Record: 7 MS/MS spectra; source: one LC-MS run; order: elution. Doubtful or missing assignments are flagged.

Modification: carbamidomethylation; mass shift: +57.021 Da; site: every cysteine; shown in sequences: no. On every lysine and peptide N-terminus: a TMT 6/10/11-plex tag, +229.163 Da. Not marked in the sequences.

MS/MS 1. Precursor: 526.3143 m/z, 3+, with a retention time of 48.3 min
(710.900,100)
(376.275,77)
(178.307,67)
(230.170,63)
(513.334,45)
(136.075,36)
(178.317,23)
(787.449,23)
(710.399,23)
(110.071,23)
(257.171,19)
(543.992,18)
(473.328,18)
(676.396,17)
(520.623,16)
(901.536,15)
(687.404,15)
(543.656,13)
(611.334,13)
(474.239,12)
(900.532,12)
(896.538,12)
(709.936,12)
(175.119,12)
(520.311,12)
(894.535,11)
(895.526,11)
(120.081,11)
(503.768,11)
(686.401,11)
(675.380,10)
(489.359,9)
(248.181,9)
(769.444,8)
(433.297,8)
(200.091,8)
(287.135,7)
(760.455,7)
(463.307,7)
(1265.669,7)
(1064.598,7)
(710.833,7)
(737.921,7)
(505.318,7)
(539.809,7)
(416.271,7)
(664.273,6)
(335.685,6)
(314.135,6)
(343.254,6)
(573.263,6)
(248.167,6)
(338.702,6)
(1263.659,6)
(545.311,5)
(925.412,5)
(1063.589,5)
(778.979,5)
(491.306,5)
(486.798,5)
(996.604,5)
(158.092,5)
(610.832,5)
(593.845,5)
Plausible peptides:
* VSVNGTLYHK picked at isotope +1	0.99
Elemental formula: C66[13C]8H120N16[15N]2O19
Neutral mass: 1575.921 Da (M+1 peak)
Interpreted peaks: y1 (376.28), y2 (513.33), y2++ (257.17), y3 (676.40), y3++ (338.70), b2 (416.27), b5 (686.40), b6 (787.45), b7 (900.53), b8 (1063.59), b6-H2O (769.44), imm. H (110.07), imm. Y (136.08), intact tag (230.17), b5 iso1 (687.40), b7 iso1 (901.54), b8 iso1 (1064.60)

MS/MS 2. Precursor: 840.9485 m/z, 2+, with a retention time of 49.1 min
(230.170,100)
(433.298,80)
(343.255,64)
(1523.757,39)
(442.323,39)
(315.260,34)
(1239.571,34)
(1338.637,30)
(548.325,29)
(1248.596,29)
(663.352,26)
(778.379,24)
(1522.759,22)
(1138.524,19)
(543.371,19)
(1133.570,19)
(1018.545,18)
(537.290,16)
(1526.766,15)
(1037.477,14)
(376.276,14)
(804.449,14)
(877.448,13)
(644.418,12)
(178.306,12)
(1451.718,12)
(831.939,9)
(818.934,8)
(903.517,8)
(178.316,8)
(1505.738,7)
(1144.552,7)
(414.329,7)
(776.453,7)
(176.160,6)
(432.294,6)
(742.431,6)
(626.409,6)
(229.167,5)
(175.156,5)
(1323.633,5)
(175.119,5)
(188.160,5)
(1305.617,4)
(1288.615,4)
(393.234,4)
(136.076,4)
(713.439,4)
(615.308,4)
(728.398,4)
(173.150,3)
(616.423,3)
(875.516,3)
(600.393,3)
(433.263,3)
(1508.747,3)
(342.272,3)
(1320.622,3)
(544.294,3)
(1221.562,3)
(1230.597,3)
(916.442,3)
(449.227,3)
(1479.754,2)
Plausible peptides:
* IVTTCVDDN[Deamidated]GK	0.99
Elemental formula: C65[13C]8H123N15[15N]2O25S
Precursor error: +1.1 ppm
Neutral mass: 1679.882 Da
Interpreted peaks: y1 (376.28), y2 (433.30), y3 (548.33), y4 (663.35), y5 (778.38), y6 (877.45), y7 (1037.48), y8 (1138.52), y9 (1239.57), y10 (1338.64), b1 (343.26), b2 (442.32), b3 (543.37), b4 (644.42), b5 (804.45), b6 (903.52), b7 (1018.55), b8 (1133.57), b9 (1248.60), b10 (1305.62), y9-H2O (1221.56), y10-H2O (1320.62), b4-H2O (626.41), b9-H2O (1230.60), a1 (315.26), a2 (414.33), a4 (616.42), a5 (776.45), prec-H2O++ (831.94), intact tag (230.17)

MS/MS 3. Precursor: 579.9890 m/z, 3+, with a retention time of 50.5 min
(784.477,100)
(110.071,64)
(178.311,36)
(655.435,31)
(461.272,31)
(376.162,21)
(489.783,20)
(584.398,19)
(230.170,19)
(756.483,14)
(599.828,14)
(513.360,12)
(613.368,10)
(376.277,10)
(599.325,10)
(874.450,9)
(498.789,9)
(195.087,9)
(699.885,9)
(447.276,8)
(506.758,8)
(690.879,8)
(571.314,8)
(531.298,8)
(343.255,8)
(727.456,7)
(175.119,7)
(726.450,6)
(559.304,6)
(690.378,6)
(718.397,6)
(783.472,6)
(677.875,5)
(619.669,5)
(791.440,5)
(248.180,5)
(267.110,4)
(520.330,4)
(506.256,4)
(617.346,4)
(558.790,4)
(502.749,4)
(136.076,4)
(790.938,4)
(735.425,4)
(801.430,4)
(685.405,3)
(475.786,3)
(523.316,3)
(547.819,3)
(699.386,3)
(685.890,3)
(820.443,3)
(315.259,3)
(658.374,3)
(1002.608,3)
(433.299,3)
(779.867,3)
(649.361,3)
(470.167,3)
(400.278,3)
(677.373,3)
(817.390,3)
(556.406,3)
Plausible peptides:
* QSNVSEHLVEIPR picked at isotope +1	0.55
Neutral mass: 1736.945 Da (M+1 peak)
Interpreted peaks: y1 (175.12), y5 (613.37), y6 (726.45), y12++ (690.38), b3 (559.30), b4 (658.37), b6 (874.45), b7++ (506.26), imm. H (110.07), intact tag (230.17), b7++ iso1 (506.76), y12++ iso1 (690.88), y6 iso1 (727.46)

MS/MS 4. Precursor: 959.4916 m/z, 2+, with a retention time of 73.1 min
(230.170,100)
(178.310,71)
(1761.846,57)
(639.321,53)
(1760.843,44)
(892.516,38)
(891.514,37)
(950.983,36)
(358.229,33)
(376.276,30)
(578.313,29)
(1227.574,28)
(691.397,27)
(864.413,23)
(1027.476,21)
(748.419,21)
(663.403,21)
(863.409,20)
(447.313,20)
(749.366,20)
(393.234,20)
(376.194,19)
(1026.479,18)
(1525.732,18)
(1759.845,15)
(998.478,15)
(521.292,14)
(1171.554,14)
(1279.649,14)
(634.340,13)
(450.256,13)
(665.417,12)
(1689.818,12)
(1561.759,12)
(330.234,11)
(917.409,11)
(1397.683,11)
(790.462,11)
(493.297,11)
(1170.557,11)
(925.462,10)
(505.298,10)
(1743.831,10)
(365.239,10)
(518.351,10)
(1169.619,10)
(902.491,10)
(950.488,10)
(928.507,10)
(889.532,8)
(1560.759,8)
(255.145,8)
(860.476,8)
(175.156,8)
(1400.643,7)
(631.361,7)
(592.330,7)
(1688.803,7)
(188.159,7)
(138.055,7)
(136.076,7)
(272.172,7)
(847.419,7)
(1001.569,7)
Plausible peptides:
* QFEDNYPEFAAK picked at isotope +1	0.90
Elemental formula: C83[13C]8H131N17[15N]2O26
Neutral mass: 1916.969 Da (M+1 peak)
Interpreted peaks: y1 (376.28), y2 (447.31), y3 (518.35), y4 (665.42), y6 (891.51), b1 (358.23), b2 (505.30), b3 (634.34), b4 (749.37), b5 (863.41), b6 (1026.48), a1 (330.23), a6 (998.48), prec-NH3++ (950.49), imm. Y (136.08), intact tag (230.17), b5 iso1 (864.41), y6 iso1 (892.52), prec-NH3++ iso1 (950.98), b6 iso1 (1027.48)

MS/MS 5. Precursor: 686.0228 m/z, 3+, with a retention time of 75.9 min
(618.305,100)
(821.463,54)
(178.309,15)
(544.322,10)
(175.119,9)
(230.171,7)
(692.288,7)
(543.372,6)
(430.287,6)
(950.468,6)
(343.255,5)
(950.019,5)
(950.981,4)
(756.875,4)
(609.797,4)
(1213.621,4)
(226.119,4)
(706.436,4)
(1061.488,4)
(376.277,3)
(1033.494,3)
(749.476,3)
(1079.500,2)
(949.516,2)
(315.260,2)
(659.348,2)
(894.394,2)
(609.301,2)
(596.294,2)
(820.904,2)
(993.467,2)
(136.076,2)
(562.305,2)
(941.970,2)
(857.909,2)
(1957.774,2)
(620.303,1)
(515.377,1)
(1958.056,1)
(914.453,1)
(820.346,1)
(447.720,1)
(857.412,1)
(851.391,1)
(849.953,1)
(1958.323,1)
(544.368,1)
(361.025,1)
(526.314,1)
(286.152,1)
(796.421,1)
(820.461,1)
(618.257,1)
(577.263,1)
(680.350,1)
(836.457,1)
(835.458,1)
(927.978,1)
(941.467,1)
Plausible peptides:
* LSIYDPQVTEDQIQR plus a sodium ion in place of a proton (+21.982 Da), site not determined	0.90
Neutral mass: 2055.047 Da
Interpreted peaks: y1 (175.12), y4 (544.32), y5 (659.35), y10++ (618.31), y14++ (857.41), b1 (343.26), b2 (430.29), b3 (543.37), b4 (706.44), b5 (821.46), y2-NH3 (286.15), y4-H2O (526.31), y7-NH3 (894.39), y8-NH3 (993.47), y10-H2O++ (609.30), y10-NH3++ (609.80), a1 (315.26), a3 (515.38), prec-NH3+++ (680.35), int(PQ) (226.12), int(PQVTE[Cation:Na]) (577.26), int(PQVTE[Cation:Na]D) (692.29), imm. Y (136.08), intact tag (230.17), y14++ iso1 (857.91)

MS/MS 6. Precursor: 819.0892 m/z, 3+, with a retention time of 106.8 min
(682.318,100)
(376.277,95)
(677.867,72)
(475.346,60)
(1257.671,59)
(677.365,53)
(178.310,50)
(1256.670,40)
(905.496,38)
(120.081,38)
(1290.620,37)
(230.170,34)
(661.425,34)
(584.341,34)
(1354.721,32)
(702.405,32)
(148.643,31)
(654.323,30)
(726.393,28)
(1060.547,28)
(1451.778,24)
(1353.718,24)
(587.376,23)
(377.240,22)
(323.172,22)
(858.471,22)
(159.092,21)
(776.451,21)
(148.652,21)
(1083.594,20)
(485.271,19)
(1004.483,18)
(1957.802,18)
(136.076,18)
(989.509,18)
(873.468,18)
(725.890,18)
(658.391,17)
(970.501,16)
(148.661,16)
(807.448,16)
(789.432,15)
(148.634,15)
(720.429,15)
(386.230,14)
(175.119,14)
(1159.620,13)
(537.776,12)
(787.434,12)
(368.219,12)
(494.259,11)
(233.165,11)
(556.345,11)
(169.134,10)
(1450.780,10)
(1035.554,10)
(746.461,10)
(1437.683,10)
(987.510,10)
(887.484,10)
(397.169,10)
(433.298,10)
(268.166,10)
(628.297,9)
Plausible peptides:
* FPLDGNNSTDFIEDWVK	0.99
Elemental formula: C107[13C]8H169N23[15N]2O34
Precursor error: -0.6 ppm
Neutral mass: 2454.246 Da
Interpreted peaks: y1 (376.28), y2 (475.35), y3 (661.43), y4 (776.45), y5 (905.50), b1 (377.24), b3 (587.38), b4 (702.41), b6 (873.47), b7 (987.51), b10 (1290.62), b11 (1437.68), y5-H2O (887.48), imm. F (120.08), imm. W (159.09), intact tag (230.17)

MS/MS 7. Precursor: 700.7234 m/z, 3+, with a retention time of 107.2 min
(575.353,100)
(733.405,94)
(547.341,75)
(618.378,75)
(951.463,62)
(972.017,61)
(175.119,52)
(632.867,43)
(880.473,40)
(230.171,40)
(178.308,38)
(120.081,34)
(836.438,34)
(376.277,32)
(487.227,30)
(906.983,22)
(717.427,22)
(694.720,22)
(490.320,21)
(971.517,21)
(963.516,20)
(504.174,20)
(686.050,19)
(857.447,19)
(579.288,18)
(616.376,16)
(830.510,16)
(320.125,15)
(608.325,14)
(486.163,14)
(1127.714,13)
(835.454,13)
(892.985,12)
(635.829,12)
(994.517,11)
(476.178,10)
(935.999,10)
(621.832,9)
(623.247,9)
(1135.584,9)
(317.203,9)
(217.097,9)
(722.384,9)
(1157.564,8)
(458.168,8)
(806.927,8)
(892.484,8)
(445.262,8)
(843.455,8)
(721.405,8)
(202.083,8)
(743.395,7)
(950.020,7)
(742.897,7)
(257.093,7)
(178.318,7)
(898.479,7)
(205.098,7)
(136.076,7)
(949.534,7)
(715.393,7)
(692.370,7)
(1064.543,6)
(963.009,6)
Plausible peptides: unidentified
Neutral mass: 2099.148 Da

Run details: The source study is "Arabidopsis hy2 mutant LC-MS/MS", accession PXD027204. Source species: Arabidopsis thaliana. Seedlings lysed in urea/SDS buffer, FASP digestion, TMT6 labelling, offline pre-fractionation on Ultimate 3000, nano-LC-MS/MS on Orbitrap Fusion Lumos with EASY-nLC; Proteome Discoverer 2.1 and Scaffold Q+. Recorded for this sample: strain: Col-4; material: seedlings; genotype: wild type; medium: half-strength Murashige and Skoog, 1% sucrose, agar; fraction: 5. The enzyme used for digestion was trypsin. Fragmentation was carried out by HCD, with Orbitrap Fusion Lumos as the instrument.